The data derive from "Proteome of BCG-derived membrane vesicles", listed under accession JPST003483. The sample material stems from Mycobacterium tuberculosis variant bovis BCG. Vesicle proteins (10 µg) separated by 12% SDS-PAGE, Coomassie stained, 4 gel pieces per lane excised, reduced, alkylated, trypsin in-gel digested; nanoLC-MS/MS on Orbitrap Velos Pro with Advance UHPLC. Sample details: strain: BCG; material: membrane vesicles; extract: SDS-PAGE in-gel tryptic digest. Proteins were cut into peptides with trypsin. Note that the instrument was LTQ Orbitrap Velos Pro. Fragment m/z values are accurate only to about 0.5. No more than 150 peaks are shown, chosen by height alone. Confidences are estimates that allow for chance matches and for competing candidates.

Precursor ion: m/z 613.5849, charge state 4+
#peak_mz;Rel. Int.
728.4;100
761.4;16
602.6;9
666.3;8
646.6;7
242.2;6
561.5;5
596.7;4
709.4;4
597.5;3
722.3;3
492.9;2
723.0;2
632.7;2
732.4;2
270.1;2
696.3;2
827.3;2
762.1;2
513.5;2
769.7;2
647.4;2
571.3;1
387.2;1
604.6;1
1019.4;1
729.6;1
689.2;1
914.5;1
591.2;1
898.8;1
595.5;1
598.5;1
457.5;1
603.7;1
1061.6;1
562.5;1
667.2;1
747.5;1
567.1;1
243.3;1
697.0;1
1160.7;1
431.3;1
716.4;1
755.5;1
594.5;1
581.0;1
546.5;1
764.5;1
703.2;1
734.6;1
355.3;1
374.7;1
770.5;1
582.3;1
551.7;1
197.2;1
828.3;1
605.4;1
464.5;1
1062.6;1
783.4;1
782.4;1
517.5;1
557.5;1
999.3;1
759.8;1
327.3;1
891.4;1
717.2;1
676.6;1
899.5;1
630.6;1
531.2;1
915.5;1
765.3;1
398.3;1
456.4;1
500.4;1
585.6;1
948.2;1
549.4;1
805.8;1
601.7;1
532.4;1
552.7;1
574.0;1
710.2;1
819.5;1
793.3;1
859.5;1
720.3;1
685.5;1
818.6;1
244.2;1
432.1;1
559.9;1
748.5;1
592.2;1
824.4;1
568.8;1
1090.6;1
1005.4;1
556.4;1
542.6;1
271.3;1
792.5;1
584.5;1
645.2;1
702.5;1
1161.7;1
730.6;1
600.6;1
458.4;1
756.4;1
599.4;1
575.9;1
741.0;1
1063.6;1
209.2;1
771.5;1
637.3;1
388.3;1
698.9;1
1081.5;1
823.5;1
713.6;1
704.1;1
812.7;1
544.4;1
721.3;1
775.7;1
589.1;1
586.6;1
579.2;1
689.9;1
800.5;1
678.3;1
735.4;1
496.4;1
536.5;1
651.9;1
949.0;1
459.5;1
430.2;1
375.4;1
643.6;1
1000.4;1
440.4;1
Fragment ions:
y9²⁺: 492.9
y10²⁺: 561.5
y11²⁺: 596.7
y12²⁺: 646.6
y18³⁺: 632.7
y20³⁺: 709.4
y21³⁺: 728.4
a2: 242.2
b13²⁺ or y19³⁺: 666.3
What it could be: {"[Carbamidomethyl]-LVGETGGKDFVVAHASARPDVLR": "50%", "LVGETGGK[Carbamidomethyl]DFVVAHASARPDVLR": "10%", "LVGE[Carbamidomethyl]TGGKDFVVAHASARPDVLR": "5%"}
Observed mass: 2450.310 Da